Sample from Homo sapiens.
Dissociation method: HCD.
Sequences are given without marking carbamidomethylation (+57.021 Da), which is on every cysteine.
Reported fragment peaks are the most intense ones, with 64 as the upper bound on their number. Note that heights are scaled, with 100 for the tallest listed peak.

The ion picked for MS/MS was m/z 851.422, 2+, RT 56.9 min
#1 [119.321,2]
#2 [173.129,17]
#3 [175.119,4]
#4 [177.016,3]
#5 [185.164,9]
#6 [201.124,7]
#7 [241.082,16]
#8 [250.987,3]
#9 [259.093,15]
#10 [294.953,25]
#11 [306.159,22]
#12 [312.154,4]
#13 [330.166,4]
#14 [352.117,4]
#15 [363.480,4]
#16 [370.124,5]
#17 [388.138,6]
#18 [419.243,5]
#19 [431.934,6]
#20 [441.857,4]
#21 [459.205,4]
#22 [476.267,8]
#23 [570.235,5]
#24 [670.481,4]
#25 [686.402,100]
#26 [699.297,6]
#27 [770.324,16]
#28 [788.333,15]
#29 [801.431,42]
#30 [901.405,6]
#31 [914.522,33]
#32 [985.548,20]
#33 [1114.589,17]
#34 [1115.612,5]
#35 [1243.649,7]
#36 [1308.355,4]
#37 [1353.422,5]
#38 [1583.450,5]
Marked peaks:
175.12 y1
306.16 y2
419.24 y3
476.27 y4
686.40 y6
801.43 y7
914.52 y8
985.55 y9
1114.59 y10
1243.65 y11
201.12 b2
330.17 b3
459.21 b4
788.33 b7
901.41 b8
312.15 b3-18
570.24 b5-18
770.32 b7-18
173.13 a2
241.08 EE-18 internal
259.09 EE internal
370.12 EEE-18 internal
388.14 EEE internal
ID: SLEEEEALDPLGIMR
Estimated confidence: 0.99
Could also be: nothing close
PTMs: none; Molecular formula: C72H120N18O27S; Matched intensity: 81%; Source protein: HCLS1-binding protein 3 (HS1BP3, Q53T59); Location: 194-208; Protein's organism: Homo sapiens; Order not shown by the fragments: S1-L2, P10-L11